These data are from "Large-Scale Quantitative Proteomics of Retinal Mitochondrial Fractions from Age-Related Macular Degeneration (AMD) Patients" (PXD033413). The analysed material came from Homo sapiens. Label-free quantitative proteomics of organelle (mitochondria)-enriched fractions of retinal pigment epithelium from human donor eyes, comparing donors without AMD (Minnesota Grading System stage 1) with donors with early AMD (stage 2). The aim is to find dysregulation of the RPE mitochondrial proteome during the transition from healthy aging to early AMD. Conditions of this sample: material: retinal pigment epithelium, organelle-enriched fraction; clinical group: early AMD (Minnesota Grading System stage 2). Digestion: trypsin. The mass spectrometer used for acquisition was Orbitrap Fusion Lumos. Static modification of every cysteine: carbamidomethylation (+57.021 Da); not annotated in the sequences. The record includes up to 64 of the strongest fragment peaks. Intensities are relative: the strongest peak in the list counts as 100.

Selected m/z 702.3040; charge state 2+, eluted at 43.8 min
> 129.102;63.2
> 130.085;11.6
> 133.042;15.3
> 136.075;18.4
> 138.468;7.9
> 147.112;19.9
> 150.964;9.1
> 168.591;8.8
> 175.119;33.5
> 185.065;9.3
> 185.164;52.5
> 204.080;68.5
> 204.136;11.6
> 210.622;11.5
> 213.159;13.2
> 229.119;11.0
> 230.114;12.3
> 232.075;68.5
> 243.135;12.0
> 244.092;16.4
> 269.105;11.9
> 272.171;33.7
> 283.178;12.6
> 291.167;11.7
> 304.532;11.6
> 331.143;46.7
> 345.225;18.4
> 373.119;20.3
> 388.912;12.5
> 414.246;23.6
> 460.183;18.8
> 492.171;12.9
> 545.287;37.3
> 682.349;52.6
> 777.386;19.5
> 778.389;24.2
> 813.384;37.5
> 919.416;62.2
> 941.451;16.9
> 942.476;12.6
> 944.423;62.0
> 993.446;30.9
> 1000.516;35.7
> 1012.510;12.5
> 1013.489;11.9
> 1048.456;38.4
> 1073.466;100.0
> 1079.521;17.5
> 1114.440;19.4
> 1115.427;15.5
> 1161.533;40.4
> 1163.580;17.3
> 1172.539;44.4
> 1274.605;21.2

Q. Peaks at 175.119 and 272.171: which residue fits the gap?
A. The separation is 97.052, consistent with proline (P) at residue mass 97.053.

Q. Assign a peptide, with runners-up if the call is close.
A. CAVEMMHMAAPR - 99%

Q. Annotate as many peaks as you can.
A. 133.042 -> a1 | 175.119 -> y1 | 204.080 -> a2 | 229.119 -> internal-VE | 232.075 -> b2 | 269.105 -> internal-MH | 272.171 -> y2 | 331.143 -> b3 | 414.246 -> y4 | 460.183 -> b4 | 545.287 -> y5 | 682.349 -> y6 | 813.384 -> y7 | 944.423 -> y8 | 1073.466 -> y9 | 1172.539 -> y10

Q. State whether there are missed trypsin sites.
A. Count: 0.